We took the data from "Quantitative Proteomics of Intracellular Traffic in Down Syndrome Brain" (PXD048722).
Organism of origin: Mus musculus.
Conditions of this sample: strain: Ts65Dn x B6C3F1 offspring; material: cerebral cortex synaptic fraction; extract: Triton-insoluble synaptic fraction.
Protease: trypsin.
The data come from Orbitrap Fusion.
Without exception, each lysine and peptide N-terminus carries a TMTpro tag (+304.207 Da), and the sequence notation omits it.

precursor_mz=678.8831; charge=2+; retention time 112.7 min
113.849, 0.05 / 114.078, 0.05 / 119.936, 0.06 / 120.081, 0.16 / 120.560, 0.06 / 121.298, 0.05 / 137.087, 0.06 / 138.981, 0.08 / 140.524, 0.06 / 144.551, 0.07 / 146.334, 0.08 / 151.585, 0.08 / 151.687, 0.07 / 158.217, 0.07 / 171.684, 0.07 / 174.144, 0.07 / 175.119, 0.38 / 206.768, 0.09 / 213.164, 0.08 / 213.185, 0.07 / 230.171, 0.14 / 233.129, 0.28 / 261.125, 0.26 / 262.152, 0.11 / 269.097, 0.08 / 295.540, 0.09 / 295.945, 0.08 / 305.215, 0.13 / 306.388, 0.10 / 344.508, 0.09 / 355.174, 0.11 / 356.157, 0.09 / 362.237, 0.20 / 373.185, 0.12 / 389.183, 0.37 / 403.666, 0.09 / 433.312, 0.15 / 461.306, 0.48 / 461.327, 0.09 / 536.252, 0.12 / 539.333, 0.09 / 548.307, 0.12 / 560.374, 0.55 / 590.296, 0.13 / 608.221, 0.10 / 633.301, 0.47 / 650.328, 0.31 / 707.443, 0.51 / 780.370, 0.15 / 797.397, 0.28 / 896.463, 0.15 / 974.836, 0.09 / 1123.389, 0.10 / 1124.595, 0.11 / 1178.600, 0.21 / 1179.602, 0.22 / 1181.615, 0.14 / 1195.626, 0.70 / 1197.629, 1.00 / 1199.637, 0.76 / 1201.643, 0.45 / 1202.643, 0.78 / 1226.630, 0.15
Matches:
#1 GVVFPYQSR [0.99]
Modifications: only the fixed ones
Error: -0.4 ppm
Explained intensity: 37%
From protein: Hyaluronan and proteoglycan link protein 3 (Hapln3, Q80WM5)
Neutral mass: 1355.752 Da
Peak identities: 175.119: y1; 262.152: y2; 650.328: y5; 797.397: y6; 896.463: y7; 362.237: b1; 461.306: b2; 560.374: b3; 707.443: b4; 373.185: y3-NH3; 536.252: y4-NH3; 633.301: y5-NH3; 780.370: y6-NH3; 433.312: a2; 389.183: int. PYQ; 120.081: imm. F; 305.215: whole tag